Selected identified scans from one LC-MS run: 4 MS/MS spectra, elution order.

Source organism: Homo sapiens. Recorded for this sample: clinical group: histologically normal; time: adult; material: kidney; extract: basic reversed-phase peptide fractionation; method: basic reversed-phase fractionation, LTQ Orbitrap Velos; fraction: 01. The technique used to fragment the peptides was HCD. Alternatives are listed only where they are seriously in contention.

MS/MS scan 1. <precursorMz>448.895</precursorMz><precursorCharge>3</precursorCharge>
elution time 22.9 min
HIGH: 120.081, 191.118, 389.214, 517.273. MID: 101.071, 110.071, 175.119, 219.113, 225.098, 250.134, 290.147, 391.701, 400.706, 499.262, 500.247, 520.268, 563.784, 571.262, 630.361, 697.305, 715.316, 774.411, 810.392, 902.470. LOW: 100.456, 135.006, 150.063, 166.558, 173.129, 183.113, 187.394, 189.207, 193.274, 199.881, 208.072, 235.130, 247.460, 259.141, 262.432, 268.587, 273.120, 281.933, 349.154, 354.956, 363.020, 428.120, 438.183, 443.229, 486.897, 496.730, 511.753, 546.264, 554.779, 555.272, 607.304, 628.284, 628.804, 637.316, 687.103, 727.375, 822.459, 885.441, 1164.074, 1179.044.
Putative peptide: AFSHQGSIQVDR, 0.99
PTMs: none | Residues the ladder does not order: none
Ions assigned: 175.12 -> y1, 290.15 -> y2, 389.21 -> y3, 517.27 -> y4, 259.14 -> y4++, 630.36 -> y5, 774.41 -> y7, 902.47 -> y8, 520.27 -> y9++, 563.78 -> y10++, 637.32 -> y11++, 219.11 -> b2, 571.26 -> b5, 628.28 -> b6, 715.32 -> b7, 273.12 -> y2-NH3, 499.26 -> y4-H2O, 500.25 -> y4-NH3, 250.13 -> y4-H2O++, 885.44 -> y8-NH3, 443.23 -> y8-NH3++, 511.75 -> y9-NH3++, 554.78 -> y10-H2O++, 555.27 -> y10-NH3++, 628.80 -> y11-NH3++, 697.31 -> b7-H2O, 349.15 -> b7-H2O++, 810.39 -> b8-H2O, 191.12 -> a2, 225.10 -> int(SH), 101.07 -> imm. Q, 110.07 -> imm. H, 120.08 -> imm. F

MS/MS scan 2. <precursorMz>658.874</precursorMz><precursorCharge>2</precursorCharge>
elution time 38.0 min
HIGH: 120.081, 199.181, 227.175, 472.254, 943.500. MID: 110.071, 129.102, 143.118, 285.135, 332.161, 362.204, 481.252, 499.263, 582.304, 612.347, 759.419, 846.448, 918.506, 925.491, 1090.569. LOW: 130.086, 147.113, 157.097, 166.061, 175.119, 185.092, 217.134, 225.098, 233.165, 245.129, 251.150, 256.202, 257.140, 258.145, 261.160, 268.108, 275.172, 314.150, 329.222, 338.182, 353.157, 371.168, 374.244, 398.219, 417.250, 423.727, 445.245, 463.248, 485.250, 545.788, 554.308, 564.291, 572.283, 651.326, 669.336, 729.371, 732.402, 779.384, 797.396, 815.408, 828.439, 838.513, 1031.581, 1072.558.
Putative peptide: ILFPSFIHSQK, 0.99
PTMs: none | Protein's organism: Homo sapiens | Residues the ladder does not order: none
Ions assigned: 147.11 -> y1, 275.17 -> y2, 362.20 -> y3, 499.26 -> y4, 612.35 -> y5, 759.42 -> y6, 846.45 -> y7, 423.73 -> y7++, 943.50 -> y8, 472.25 -> y8++, 1090.57 -> y9, 545.79 -> y9++, 227.18 -> b2, 374.24 -> b3, 129.10 -> y1-H2O, 130.09 -> y1-NH3, 258.15 -> y2-NH3, 481.25 -> y4-H2O, 828.44 -> y7-H2O, 925.49 -> y8-H2O, 463.25 -> y8-H2O++, 1072.56 -> y9-H2O, 199.18 -> a2, 157.10 -> int(PS-CO), 185.09 -> int(PS), 217.13 -> int(FP-CO), 225.10 -> int(HS), 233.17 -> int(LF-CO), 245.13 -> int(FP), 251.15 -> int(IH), 261.16 -> int(LF), 314.15 -> int(FPS-H2O), 332.16 -> int(FPS), 338.18 -> int(IHS), 353.16 -> int(HSQ), 398.22 -> int(FIH), 445.25 -> int(LFPS), 485.25 -> int(SFIH), 582.30 -> int(PSFIH), 669.34 -> int(PSFIHS), 110.07 -> imm. H, 120.08 -> imm. F

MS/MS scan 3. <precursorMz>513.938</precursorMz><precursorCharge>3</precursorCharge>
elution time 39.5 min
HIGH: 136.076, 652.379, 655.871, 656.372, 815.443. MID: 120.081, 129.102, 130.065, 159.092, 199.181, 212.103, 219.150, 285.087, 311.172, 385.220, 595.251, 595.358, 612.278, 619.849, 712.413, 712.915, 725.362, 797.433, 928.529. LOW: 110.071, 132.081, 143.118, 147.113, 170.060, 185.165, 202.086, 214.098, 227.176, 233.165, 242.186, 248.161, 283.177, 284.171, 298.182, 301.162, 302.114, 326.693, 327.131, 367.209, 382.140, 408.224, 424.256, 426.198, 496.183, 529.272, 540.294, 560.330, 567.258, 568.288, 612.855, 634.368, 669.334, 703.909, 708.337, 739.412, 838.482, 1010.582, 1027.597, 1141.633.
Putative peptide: WDPNVLYGPLHTK, 0.99
PTMs: none | Protein's organism: Homo sapiens | Residues the ladder does not order: W1-D2, P9-L10
Ions assigned: 147.11 -> y1, 248.16 -> y2, 385.22 -> y3, 595.36 -> y5, 298.18 -> y5++, 652.38 -> y6, 326.69 -> y6++, 815.44 -> y7, 408.22 -> y7++, 928.53 -> y8, 1027.60 -> y9, 1141.63 -> y10, 619.85 -> y11++, 302.11 -> b2, 612.28 -> b5, 725.36 -> b6, 129.10 -> y1-H2O, 367.21 -> y3-H2O, 634.37 -> y6-H2O, 797.43 -> y7-H2O, 496.18 -> b4-NH3, 595.25 -> b5-NH3, 708.34 -> b6-NH3, 212.10 -> int(PN), 311.17 -> int(PNV), 327.13 -> int(DPN), 424.26 -> int(PNVL), 426.20 -> int(DPNV), 110.07 -> imm. H, 136.08 -> imm. Y, 159.09 -> imm. W

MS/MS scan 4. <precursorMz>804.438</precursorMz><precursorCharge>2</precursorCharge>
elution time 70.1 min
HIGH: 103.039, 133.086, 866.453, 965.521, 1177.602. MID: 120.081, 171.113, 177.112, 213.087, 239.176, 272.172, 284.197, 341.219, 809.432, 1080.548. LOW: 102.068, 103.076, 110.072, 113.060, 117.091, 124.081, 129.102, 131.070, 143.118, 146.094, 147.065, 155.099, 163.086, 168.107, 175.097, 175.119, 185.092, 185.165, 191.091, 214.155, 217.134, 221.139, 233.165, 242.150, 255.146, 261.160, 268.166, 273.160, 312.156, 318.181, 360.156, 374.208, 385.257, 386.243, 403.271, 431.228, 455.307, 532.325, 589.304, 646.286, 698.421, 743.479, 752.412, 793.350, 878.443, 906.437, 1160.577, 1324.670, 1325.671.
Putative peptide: IGLFPDVGGGYFLPR, 0.99
PTMs: none | Protein's organism: Homo sapiens | Residues the ladder does not order: I1-G2, G10-Y11
Ions assigned: 175.12 -> y1, 272.17 -> y2, 385.26 -> y3, 532.33 -> y4, 752.41 -> y6, 809.43 -> y7, 866.45 -> y8, 965.52 -> y9, 1080.55 -> y10, 1177.60 -> y11, 589.30 -> y11++, 1324.67 -> y12, 171.11 -> b2, 284.20 -> b3, 255.15 -> y2-NH3, 1160.58 -> y11-NH3, 143.12 -> a2, 185.09 -> int(PD-CO), 213.09 -> int(PD), 233.17 -> int(LF-CO), 261.16 -> int(LF), 312.16 -> int(PDV), 318.18 -> int(GLF), 360.16 -> int(FPD), 120.08 -> imm. F, 1325.67 -> y12 13C